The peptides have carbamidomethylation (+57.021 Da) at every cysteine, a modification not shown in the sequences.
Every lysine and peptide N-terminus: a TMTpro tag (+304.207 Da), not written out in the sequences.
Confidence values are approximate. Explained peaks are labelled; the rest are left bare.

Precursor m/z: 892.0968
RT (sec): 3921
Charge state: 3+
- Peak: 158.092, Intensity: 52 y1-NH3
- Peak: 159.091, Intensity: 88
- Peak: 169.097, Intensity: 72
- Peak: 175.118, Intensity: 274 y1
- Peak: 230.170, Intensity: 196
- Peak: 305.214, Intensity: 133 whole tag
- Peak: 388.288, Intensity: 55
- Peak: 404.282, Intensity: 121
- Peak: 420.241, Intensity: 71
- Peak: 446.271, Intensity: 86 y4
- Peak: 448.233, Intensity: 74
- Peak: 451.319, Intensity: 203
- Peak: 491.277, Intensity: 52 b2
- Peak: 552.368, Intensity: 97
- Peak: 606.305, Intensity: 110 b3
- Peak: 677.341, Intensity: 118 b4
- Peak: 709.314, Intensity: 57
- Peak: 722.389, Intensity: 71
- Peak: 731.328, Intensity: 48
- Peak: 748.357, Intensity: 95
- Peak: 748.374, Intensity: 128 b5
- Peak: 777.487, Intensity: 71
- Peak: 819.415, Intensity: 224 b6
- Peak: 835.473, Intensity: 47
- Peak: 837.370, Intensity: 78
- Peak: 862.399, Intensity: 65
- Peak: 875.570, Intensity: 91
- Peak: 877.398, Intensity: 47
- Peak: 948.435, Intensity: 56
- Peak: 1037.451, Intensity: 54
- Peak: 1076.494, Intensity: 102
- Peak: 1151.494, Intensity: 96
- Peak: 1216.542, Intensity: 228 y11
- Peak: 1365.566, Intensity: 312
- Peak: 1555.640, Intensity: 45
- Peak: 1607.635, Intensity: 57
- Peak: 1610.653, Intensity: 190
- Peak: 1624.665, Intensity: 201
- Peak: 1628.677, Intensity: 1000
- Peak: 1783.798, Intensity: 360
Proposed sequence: ADDAAAPALETQPQGDEEDIASR 90%
Error: -0.2 ppm | Protein match: SPARC-related modular calcium-binding protein 2 (Smoc2, Q8CD91) | Order not shown by the fragments: A1-D2, P7-Q12, P13-D19, I20-S22
Looks chimeric with: DCEQAENWMAAR/2 at m/z 892.90, with y4 448.23, b3 709.31, y6 748.36, b4 837.37, y7 877.40, y8 948.44, b6 1037.45, y9 1076.49, b7 1151.49, y11 1365.57

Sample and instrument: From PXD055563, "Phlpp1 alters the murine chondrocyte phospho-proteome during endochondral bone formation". The sample was taken from Mus musculus. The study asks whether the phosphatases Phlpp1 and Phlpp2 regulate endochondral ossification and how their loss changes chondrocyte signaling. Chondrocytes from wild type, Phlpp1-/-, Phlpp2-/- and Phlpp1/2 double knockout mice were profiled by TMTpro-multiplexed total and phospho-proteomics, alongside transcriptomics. Conditions of this sample: material: chondrocytes; extract: total protein (unenriched); fraction: 01. Digestion was done with trypsin. Mass spectrometer used: Orbitrap Fusion Lumos.